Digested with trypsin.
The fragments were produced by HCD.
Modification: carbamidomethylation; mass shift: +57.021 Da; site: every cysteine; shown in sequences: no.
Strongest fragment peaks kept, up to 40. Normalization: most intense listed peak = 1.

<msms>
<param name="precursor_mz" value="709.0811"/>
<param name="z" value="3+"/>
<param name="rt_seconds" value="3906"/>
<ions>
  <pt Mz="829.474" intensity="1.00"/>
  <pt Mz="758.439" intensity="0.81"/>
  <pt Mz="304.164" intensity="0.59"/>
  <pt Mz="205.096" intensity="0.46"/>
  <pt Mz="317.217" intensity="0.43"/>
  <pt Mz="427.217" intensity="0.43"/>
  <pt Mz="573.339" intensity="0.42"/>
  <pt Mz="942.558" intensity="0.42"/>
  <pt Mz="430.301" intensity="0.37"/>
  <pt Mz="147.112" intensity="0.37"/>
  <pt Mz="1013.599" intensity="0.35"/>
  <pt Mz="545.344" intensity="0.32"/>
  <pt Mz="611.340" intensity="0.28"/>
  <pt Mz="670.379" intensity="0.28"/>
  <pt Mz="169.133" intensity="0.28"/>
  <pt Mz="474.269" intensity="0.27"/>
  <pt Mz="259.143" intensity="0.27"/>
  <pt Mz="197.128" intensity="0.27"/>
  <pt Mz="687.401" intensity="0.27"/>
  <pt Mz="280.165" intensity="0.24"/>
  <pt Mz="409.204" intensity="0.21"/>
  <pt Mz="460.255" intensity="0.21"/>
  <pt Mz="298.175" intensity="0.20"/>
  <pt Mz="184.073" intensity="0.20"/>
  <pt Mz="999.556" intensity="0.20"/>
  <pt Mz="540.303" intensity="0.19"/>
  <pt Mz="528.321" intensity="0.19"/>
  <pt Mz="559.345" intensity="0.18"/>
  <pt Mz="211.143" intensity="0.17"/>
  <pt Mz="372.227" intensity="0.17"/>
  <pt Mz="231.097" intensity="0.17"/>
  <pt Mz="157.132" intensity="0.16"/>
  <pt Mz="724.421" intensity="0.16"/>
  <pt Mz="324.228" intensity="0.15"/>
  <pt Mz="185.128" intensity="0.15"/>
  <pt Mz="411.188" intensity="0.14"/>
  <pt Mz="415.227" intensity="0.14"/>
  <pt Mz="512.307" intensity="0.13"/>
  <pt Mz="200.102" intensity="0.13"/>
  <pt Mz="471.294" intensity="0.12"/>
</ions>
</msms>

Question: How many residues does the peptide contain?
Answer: 21 amino acid residues.

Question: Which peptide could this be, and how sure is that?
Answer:
1. FGVVGIPVTEIALAAQELGIK, very strong, 99%

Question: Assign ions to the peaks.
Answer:
147.112,y1
157.132,IA-CO internal
169.133,PV-CO internal
185.128,IA internal
197.128,PV internal
200.102,AQ internal
205.096,b2
211.143,IP internal
231.097,TE internal
280.165,PVT-H2O internal
298.175,PVT internal
304.164,b3
317.217,y3
427.217,PVTE internal
430.301,y4
460.255,b5
540.303,PVTEI internal
545.344,a6
559.345,y5
573.339,b6
611.340,PVTEIA internal
687.401,y6
758.439,y7
829.474,y8
942.558,y9
999.556,b10
1013.599,y10